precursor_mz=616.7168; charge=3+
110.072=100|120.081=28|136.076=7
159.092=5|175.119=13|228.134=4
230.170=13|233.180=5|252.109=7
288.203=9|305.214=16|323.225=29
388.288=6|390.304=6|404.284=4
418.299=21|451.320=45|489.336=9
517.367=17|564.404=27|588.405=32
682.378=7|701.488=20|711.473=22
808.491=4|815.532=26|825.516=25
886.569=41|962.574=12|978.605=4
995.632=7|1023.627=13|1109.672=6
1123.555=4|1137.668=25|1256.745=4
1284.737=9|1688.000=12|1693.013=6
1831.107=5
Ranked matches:
  (+304.21)-IVALNAHNFLK(+304.21): 99%
Mods: a TMTpro tag on the N-terminus and a TMTpro tag on K11 | Molecular formula: C74[13C]14H144N18[15N]4O20 | Error: +0.4 ppm | Backbone bonds with an ion: 10 of 10 | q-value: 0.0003 | Protein match: rRNA 2'-O-methyltransferase fibrillarin (FBL, A0A9F2QXN2) | Species: Python bivittatus | Measured neutral mass: 1847.129 Da | Stretches of unproven order: none
Fragment annotation:
mz,ion
451.320,y1
564.404,y2
711.473,y3
825.516,y4
962.574,y5
418.299,b1
517.367,b2
588.405,b3
701.488,b4
815.532,b5
886.569,b6
1023.627,b7
1137.668,b8
1284.737,b9
808.491,y4-NH3
390.304,a1
995.632,a7
1109.672,a8
1256.745,a9
228.134,int(LN)
252.109,int(HN)
110.072,H immonium
120.081,F immonium
305.214,cleaved tag

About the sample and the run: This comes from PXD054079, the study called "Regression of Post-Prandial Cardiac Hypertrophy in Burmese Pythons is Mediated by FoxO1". The sample under study is from Python bivittatus. Sample conditions: material: heart ventricle tissue; mixed: pooled feeding timepoints (TMT multiplex). The proteins underwent trypsin digestion. MS used: Q Exactive HF-X. Processing: isotope clusters collapsed and converted to charge 1; other peaks left as measured.